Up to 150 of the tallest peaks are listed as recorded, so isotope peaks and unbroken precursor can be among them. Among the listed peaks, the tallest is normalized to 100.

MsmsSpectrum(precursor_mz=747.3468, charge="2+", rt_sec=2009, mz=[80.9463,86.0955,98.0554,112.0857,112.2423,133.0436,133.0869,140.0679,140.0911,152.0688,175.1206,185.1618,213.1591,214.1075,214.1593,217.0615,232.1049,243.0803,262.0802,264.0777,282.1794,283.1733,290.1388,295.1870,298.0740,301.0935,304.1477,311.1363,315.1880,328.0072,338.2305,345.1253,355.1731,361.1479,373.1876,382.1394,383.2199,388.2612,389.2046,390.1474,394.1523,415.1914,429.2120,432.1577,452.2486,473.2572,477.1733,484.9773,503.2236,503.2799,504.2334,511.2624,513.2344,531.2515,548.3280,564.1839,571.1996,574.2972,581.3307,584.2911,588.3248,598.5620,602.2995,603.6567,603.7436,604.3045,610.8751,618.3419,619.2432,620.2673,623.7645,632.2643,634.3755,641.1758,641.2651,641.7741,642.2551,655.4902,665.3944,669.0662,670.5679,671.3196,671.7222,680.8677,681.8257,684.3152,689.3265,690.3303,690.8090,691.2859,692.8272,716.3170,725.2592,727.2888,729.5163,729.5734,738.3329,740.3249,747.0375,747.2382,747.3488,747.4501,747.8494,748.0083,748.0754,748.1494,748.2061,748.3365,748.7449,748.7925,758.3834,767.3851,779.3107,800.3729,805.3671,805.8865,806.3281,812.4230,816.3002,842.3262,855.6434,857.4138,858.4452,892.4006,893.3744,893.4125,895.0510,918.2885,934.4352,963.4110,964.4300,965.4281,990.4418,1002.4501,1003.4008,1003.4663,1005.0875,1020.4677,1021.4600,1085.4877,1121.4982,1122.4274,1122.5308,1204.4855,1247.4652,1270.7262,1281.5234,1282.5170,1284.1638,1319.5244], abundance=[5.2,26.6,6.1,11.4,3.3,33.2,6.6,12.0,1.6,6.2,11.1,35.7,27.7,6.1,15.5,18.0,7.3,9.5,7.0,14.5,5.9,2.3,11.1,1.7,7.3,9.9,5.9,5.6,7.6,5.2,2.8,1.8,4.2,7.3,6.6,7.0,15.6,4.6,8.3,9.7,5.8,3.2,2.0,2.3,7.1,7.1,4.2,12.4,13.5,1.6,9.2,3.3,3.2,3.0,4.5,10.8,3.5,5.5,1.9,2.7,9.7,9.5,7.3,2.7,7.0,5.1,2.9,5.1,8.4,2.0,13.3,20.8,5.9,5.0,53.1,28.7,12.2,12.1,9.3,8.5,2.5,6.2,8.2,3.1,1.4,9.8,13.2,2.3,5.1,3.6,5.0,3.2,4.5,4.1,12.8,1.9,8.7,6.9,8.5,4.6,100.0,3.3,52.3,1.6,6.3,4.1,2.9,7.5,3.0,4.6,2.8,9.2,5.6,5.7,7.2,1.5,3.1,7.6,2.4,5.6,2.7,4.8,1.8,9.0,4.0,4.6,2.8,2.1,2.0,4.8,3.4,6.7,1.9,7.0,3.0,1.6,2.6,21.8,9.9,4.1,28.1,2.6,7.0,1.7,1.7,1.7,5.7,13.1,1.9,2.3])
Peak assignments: 175.1206 -> y1, 504.2334 -> y4, 805.3671 -> y7, 892.4006 -> y8, 1020.4677 -> y10, 1121.4982 -> y11, 1281.5234 -> y12, 641.2651 -> y12++, 690.8090 -> y13++, 213.1591 -> b2, 373.1876 -> b3, 531.2515 -> b5, 602.2995 -> b6, 689.3265 -> b7, 990.4418 -> b10, 1002.4501 -> y10-H2O, 632.2643 -> y12-H2O++, 355.1731 -> b3-H2O, 584.2911 -> b6-H2O, 671.3196 -> b7-H2O, 857.4138 -> b9-H2O, 185.1618 -> a2, 574.2972 -> a6, 738.3329 -> precursor-H2O++, 747.3488 -> precursor++, 86.0955 -> Imm-L/I, 112.0857 -> Imm-R-NH3, 133.0436 -> Imm-C(cam), 690.3303 -> b7 isotope, 747.8494 -> precursor++ isotope
Candidate sequences:
#1 IVC(cam)TGASSVDDVDR [99%]
Molecular formula: C59H100N18O25S
Calculated monoisotopic mass: 1492.6828 Da
Error: -2.5 ppm
Cleavages seen: 9 of 13
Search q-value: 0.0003
Order not fixed by the main ion series: S8-D10, D11-D13

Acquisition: The sample was sourced from Haloferax mediterranei ATCC 33500. Recorded for this sample: strain: R-4 (ATCC 33500); material: membrane fraction (detergent micelles); genotype: wild type; treatment: anaerobic with 50 mM nitrate (denitrifying); time: 6 days anaerobic incubation; medium: 20% salt water with 0.5% yeast extract; extract: Triton X-100 solubilised membrane proteins; method: reversed-phase peptide LC, positive ESI QTOF, Auto MS/MS. Cleavage enzyme: trypsin. The fragments were produced by CID.